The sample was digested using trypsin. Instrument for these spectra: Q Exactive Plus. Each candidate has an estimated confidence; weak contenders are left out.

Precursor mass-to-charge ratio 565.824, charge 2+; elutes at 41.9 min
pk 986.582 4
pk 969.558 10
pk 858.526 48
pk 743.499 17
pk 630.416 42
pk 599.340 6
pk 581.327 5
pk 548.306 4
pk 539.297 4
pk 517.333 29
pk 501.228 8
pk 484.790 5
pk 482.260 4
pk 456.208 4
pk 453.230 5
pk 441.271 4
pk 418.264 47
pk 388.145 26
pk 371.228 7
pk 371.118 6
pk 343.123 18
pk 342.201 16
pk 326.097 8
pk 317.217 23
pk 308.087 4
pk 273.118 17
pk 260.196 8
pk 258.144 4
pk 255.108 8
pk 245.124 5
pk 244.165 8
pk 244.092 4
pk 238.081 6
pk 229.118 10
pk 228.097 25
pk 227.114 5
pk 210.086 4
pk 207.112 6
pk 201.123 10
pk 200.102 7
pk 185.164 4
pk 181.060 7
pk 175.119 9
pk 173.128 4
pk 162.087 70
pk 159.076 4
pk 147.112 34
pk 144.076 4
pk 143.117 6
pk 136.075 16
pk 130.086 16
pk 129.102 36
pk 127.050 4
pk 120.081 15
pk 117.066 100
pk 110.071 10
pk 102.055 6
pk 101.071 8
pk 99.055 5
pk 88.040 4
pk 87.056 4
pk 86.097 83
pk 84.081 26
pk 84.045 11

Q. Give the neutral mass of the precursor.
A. (m/z − 1.00728) × 2 = 1129.633 Da.

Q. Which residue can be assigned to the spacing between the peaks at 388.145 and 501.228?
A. The step is 113.083; leucine or isoleucine (L/I) has residue mass 113.084 and matches it.

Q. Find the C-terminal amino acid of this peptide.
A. It is lysine (K).

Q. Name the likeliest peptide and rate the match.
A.
1. (cam)-SQDILVTGIK 85%

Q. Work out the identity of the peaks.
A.
immonium Q-NH3 84.045
immonium K-NH3 84.081
immonium L/I 86.097
immonium D 88.040
immonium Q 101.071
a1 117.066
y1-H2O 129.102
y1-NH3 130.086
y1 147.112
internal TG 159.076
internal VT-CO 173.128
internal VT 201.123
internal DI 229.118
internal QD 244.092
a2 245.124
b2-H2O 255.108
internal VTG 258.144
y2 260.196
b2 273.118
y3 317.217
internal DIL 342.201
b3-NH3 371.118
internal LVTG 371.228
b3 388.145
y4 418.264
internal DILV 441.271
y9-H2O^2 484.790
b4 501.228
y5 517.333
y6 630.416
y7 743.499
y8 858.526
y9-NH3 969.558
y9 986.582

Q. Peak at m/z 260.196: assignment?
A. The signal at m/z 260.196 corresponds to y2, namely the last 2 residues (IK), charge 1+.